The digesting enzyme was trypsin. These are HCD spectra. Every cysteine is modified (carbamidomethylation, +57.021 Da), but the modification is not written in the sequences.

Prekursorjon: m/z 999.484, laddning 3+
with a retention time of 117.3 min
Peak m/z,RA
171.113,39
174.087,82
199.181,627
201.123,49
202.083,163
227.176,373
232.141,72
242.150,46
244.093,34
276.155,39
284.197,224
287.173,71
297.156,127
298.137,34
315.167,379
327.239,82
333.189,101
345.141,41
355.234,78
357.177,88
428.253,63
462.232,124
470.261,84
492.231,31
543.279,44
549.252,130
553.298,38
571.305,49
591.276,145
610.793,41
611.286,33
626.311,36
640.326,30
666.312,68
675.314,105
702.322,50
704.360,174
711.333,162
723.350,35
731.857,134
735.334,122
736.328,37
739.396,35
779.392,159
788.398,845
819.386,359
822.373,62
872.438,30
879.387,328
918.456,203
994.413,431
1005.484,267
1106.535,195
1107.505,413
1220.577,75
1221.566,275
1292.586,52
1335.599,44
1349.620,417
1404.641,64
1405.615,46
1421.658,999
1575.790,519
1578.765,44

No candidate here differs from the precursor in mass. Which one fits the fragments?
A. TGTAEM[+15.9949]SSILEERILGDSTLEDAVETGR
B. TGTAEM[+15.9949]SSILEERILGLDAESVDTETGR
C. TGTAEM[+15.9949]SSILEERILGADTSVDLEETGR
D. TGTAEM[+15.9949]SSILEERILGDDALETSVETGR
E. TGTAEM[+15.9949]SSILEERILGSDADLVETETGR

The answer is C.

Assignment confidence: very strong
Marked peaks:
* 1421.658 = b13
* 788.398 = y15^2
* 199.181 = internal IL-CO
* 1575.790 = y15
* 1349.620 = y13
* 227.176 = internal IL
* 819.386 = y7
* 1221.566 = y11
* 1005.484 = y9
* 284.197 = internal ILG
* 918.456 = y8
* 1106.535 = y10
* 704.360 = y6
* 711.333 = b13^2
* 779.392 = y15-H2O^2
* 591.276 = y5
* 731.857 = y14^2
* 462.232 = y4
* 675.314 = y13^2
* 333.189 = y3
* 357.177 = internal LGAD
* 355.234 = internal ILGA
* 232.141 = y2
* 666.312 = y13-H2O^2
* 1404.641 = b13-NH3
* 201.123 = internal SI
* 242.150 = internal LGA
* 345.141 = internal GADT
* 171.113 = internal LG
* 723.350 = y14-NH3^2
* 244.093 = internal GAD
* 611.286 = y11^2